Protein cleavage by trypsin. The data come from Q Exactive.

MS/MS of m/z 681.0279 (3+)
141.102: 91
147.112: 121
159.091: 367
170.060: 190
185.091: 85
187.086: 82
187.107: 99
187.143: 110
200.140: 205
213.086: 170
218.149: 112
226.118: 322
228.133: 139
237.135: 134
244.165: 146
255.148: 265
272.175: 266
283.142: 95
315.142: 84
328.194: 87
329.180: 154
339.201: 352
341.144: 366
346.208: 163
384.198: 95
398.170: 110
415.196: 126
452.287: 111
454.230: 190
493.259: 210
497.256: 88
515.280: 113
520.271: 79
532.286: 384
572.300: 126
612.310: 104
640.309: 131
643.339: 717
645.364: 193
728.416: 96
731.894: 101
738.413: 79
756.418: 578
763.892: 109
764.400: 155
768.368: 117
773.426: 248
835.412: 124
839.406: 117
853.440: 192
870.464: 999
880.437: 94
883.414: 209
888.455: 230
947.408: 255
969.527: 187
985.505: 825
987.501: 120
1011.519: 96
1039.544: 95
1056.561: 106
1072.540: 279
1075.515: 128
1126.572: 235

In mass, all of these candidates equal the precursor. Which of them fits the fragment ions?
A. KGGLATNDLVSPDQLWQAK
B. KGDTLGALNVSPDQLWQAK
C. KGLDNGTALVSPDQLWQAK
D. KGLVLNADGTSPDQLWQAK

KGDTLGALNVSPDQLWQAK, labeled B.

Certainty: 99%
Fragment assignments: 147.112 y1 | 159.091 imm. W | 185.091 internal-SP | 187.107 internal-VS | 200.140 y2-H2O | 213.086 internal-PD | 218.149 y2 | 228.133 internal-LN | 283.142 b3-H2O | 315.142 internal-WQ | 328.194 y3-H2O | 329.180 y3-NH3 | 341.144 internal-PDQ | 346.208 y3 | 454.230 internal-PDQL | 493.259 y8 2+ | 515.280 b5 | 520.271 b11-NH3 2+ | 532.286 y4 | 572.300 b6 | 640.309 internal-PDQLW | 643.339 b7 | 645.364 y5 | 738.413 b8-H2O | 756.418 b8 | 763.892 y14 2+ | 764.400 y14 2+ M+1 | 768.368 internal-PDQLWQ | 773.426 y6 | 853.440 b9-NH3 | 870.464 b9 | 888.455 y7 | 969.527 b10 | 985.505 y8 | 1039.544 b11-NH3 | 1056.561 b11 | 1072.540 y9